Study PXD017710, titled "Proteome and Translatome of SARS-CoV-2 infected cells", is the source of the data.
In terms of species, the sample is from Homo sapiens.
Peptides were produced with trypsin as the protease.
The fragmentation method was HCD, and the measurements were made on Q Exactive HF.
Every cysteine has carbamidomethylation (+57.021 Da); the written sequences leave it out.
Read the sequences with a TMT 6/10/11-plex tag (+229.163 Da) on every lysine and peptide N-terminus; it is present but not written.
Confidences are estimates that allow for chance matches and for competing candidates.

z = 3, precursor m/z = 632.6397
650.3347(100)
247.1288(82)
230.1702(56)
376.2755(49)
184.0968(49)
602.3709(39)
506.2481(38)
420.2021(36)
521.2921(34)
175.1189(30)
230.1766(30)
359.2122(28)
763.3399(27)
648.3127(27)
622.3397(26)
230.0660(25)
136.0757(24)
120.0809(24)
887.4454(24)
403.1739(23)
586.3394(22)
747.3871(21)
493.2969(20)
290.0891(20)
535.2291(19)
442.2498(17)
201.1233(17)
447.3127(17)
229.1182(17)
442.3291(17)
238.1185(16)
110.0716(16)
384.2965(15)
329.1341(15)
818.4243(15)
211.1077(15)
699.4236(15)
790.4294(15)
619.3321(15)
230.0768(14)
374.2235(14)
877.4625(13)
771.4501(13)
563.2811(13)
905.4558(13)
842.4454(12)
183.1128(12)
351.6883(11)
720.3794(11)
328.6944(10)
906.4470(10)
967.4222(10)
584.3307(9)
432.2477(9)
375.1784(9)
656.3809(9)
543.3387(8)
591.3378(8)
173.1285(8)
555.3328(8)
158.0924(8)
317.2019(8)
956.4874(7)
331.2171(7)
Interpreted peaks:
ion	m/z
intact tag	230.1702
b2	506.2481
y3	420.2021
y1	175.1189
b1	359.2122
y6	763.3399
y5	648.3127
y3-NH3	403.1739
y4	535.2291
b2-CH4SO	442.2498
b3	619.3321
b6-CH4SO	842.4454
b4	720.3794
b6	906.4470
b4-CH4SO	656.3809
a3	591.3378
b3-CH4SO	555.3328
y1-NH3	158.0924
b7-CH4SO	956.4874
a1	331.2171
Proposed peptide: EM(ox)LTADNLDIDNMR [99%]
Modifications: oxidation on M2
Calculated monoisotopic mass: 1894.8968 Da
Error: +0.3 ppm
Intensity explained: 29%
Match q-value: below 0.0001
Protein match: Pseudouridylate synthase 7 homolog (PUS7, Q96PZ0)